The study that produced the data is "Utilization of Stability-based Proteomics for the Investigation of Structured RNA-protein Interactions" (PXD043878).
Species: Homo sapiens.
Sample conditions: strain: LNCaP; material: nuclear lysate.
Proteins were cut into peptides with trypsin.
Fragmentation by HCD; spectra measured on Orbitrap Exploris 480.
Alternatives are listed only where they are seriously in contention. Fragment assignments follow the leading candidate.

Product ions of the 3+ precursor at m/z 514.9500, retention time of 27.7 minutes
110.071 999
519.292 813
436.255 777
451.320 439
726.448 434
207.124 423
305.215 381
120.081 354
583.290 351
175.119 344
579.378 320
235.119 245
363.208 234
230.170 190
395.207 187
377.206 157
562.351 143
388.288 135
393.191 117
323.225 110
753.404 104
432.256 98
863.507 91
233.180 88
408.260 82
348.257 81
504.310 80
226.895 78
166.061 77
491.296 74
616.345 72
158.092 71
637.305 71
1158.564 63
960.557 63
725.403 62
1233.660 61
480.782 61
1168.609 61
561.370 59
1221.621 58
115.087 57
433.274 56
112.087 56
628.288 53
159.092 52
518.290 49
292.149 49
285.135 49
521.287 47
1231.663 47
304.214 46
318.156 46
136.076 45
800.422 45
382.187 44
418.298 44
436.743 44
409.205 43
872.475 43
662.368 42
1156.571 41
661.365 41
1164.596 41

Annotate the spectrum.
y1+ +K[+304.2071] 451.320; y2+ +Q 579.378; y3+ +F 726.448; y4+ +H 863.507; y4++ 432.256; y5+ +P 960.557; y5++ 480.782; b1+ +[+304.2071]-M 436.255; b2+ +M[+15.9949] 583.290; b4++ +PH 409.205; y2-H2O+ 561.370; y2-NH3+ 562.351; b2-CH4SO+ 519.292; b3-CH4SO+ 616.345; b4-CH4SO+ 753.404; a1+ 408.260; internal PH-CO 207.124; internal PH 235.119; internal HF 285.135; internal PHF 382.187; immonium H 110.071; immonium F 120.081; intact tag 305.215

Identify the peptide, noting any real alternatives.
[+304.2071]-MM[+15.9949]PHFQK[+304.2071]
Conf.: 99%

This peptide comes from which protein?
Protein disulfide-isomerase A5 (PDIA5, Q14554), residues 188 to 194.

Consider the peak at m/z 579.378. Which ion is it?
Peak m/z 579.378 -> y2+: the last 2 residues (QK), charge 1+.